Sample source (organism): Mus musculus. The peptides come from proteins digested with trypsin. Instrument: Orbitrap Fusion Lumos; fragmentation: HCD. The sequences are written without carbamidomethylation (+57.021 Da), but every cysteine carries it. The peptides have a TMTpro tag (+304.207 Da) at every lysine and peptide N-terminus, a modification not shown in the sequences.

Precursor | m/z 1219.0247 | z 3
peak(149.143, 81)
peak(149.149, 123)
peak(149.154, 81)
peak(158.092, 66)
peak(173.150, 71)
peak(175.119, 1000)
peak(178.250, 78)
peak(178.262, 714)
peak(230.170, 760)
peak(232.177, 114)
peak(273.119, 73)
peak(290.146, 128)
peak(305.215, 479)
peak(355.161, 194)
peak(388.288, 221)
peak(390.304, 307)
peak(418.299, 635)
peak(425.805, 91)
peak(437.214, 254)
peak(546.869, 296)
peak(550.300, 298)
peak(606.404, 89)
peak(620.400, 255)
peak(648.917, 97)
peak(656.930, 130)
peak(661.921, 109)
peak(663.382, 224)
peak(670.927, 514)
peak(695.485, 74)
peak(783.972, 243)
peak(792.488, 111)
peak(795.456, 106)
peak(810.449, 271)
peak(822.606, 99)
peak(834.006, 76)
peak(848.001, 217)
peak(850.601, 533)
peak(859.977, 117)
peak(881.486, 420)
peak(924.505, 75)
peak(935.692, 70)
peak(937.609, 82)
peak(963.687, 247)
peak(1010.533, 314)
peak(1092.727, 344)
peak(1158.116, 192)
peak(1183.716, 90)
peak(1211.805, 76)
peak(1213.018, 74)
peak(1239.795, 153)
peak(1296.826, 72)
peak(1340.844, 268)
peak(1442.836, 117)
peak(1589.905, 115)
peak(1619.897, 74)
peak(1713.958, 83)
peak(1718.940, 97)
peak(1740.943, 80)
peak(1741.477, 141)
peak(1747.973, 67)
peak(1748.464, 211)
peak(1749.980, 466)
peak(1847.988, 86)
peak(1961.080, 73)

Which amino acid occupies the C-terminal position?
Arginine, symbol R.

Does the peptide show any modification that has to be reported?
Nope.

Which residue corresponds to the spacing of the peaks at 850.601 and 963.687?
Here the gap is 113.086, a match for leucine or isoleucine (L/I) with its residue mass of 113.084.

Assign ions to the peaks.
* 175.119 = y1
* 418.299 = b1
* 850.601 = b2
* 670.927 = b6++
* 305.215 = cleaved tag
* 881.486 = y7
* 1092.727 = b4
* 1010.533 = y8
* 390.304 = a1
* 550.300 = y4
* 546.869 = b4++
* 810.449 = y6
* 1340.844 = b6
* 620.400 = b5++
* 437.214 = y3
* 963.687 = b3
* 783.972 = b8++
* 663.382 = y5
* 848.001 = b9++
* 355.161 = int. PEQ
* 1158.116 = y16++
* 1239.795 = b5
* 290.146 = y2
* 859.977 = y11++
* 1442.836 = y9
* 1589.905 = y10
* 661.921 = b6-H2O++
* 795.456 = y10++
* 822.606 = a2
* 1718.940 = y11
* 425.805 = b2++
* 1847.988 = y12
* 1211.805 = a5
* 924.505 = y12++
* 1213.018 = precursor-H2O+++
* 1961.080 = y13
* 273.119 = y2-NH3
* 935.692 = a3
* 158.092 = y1-NH3

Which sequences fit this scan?
IKIEFTPEQIEEFKEAFLLFDR
Probability correct: 0.99
Other possibilities: none